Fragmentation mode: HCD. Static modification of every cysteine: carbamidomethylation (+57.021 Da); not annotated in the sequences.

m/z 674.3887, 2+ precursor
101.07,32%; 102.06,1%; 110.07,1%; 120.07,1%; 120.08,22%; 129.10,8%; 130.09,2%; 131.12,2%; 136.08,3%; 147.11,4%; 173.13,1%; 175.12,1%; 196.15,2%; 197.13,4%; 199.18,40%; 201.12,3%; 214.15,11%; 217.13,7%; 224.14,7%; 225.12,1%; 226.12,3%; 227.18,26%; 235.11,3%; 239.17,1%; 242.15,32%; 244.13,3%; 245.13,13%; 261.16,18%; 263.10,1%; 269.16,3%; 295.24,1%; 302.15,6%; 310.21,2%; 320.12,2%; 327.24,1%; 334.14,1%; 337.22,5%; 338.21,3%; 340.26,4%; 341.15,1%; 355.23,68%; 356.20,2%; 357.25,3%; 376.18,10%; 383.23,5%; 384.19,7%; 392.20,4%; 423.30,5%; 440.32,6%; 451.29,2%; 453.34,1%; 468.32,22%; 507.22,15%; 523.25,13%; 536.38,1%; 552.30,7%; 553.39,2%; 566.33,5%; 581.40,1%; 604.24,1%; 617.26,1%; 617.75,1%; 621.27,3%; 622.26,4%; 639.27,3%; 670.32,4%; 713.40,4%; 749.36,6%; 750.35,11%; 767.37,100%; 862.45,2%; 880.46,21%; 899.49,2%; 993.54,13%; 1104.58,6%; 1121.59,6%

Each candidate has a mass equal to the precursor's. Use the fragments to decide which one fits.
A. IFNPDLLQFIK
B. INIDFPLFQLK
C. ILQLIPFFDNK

(C)
Count of matched b and y ions: 2 for A, 1 for B and 14 for C.

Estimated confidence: 99%
Peak identities: 767.37 is y6; 355.23 is b3; 199.18 is a2; 242.15 is int. LQ; 101.07 is immonium Q; 227.18 is b2; 120.08 is immonium F; 468.32 is b4; 880.46 is y7; 261.16 is y2; 507.22 is int. PFFD; 523.25 is y4; 245.13 is int. PF; 993.54 is y8; 750.35 is y6-NH3; 214.15 is int. LQ-CO; 376.18 is y3; 129.10 is y1-H2O; 552.30 is y9-H2O^2; 384.19 is y6^2; 217.13 is int. PF-CO; 749.36 is y6-H2O; 1104.58 is y9-NH3; 440.32 is a4; 1121.59 is y9; 337.22 is b3-H2O; 670.32 is y5; 147.11 is y1; 392.20 is int. PFF; 244.13 is y2-NH3; 338.21 is b3-NH3; 621.27 is int. PFFDN; 235.11 is int. FD-CO; 130.09 is y1-NH3; 451.29 is b4-NH3; 862.45 is y7-H2O; 327.24 is a3; 581.40 is b5; 263.10 is int. FD